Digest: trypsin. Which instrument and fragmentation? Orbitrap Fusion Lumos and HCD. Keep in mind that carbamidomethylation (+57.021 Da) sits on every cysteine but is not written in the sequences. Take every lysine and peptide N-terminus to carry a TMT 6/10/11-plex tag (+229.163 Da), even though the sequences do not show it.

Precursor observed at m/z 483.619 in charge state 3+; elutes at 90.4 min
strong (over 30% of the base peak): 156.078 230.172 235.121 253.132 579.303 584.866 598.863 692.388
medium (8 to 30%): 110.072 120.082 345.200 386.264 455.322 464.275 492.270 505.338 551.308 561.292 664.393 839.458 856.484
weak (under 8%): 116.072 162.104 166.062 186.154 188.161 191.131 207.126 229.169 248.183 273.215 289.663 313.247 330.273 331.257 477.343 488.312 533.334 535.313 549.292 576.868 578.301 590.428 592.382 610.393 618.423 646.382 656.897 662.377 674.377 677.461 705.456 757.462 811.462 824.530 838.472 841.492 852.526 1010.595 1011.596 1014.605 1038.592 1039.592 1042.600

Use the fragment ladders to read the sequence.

With a charge of 3+, the precursor at m/z 483.619 amounts to 1447.835 Da as a neutral molecule.

y series, read from the C-terminus, beginning at water plus a proton (19.018):
y1 156.078: +137.060 = H
y2 253.132: +97.054 = P
y3 610.393: +357.261 = K(+229.16)
y4 757.462: +147.069 = F
The gap from the last y ion to the whole peptide (MH+) is 691.38, which corresponds to an open gap

Take a proton (1.007) as the start and read the b series from the N-terminus:
b1 345.200: +344.193 = D with the terminal +229.16
b2 492.270: +147.070 = F
b3 579.303: +87.033 = S
b4 692.388: +113.085 = L/I
b5 839.458: +147.070 = F
Interval from the last b ion to the full peptide (MH+ less H2O): 591.37 = an open gap

This spectrum was matched to DFSIFKPH, which has a computed mass of 1447.823 Da. The ladders do not distinguish L from I.

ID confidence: near certain, 99%
Peak annotations: 156.078 y1 | 253.132 y2 | 610.393 y3 | 757.462 y4 | 345.200 b1 | 492.270 b2 | 579.303 b3 | 692.388 b4 | 839.458 b5 | 598.863 b6 2+ | 235.121 y2-H2O | 592.382 y3-H2O | 561.292 b3-H2O | 674.377 b4-H2O | 464.275 a2 | 551.308 a3 | 664.393 a4 | 811.462 a5 | 455.322 int. KP | 477.343 int. FK-CO | 505.338 int. FK | 618.423 int. IFK | 705.456 int. SIFK | 110.072 imm H | 120.082 imm F | 230.172 whole tag